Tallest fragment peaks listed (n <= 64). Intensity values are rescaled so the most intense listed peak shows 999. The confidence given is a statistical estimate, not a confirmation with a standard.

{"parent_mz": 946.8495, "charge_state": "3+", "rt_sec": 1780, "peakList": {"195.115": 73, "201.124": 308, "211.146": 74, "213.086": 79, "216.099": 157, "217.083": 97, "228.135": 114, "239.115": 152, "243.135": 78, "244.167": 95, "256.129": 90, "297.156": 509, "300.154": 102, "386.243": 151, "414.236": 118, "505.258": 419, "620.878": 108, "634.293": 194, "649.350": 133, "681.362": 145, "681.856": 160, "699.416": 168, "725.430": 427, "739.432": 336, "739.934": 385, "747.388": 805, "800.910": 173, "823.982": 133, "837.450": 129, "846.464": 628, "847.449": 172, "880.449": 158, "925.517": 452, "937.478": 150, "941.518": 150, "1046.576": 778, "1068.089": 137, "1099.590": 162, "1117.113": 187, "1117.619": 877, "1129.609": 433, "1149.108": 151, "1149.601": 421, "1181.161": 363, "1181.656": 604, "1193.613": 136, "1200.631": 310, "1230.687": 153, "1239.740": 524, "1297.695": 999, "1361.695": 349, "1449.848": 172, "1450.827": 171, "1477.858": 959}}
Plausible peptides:
- VTNVKVTLRLDTHPAM[Oxidation]VTVLEMGAAR (strong)
Calculated monoisotopic mass: 2837.5256 Da; Explained intensity: 66%; Bonds covered: 12 of 25; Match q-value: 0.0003; Source protein: Heat shock protein 75 kDa, mitochondrial (TRAP1, Q12931); Taxon: Homo sapiens; Neutral mass: 2837.527 Da
Labelled peaks:
b2 201.124
internal TN 216.099
internal DT 217.083
internal TH 239.115
internal LE 243.135
b3-H2O 297.156
a4 386.243
b4 414.236
y5 505.258
y6 634.293
y13-CH4SO++ 649.350
y13++ 681.362
b7-NH3 725.430
b13++ 739.432
b13++ M+1 739.934
y7 747.388
y8 846.464
precursor-CH4SO+++ 925.517
y10 1046.576
y20++ 1099.590
y21-CH4SO++ 1117.113
y11-CH4SO 1129.609
y21++ 1149.108
y11 1193.613
b11 1239.740
y13-CH4SO 1297.695
y13 1361.695
b13 1477.858

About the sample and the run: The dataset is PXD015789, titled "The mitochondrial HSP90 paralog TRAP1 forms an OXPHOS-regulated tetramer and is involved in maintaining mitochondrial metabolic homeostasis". Sample: Homo sapiens. Enzyme: trypsin. Mass spectrometer Q Exactive, fragmentation HCD.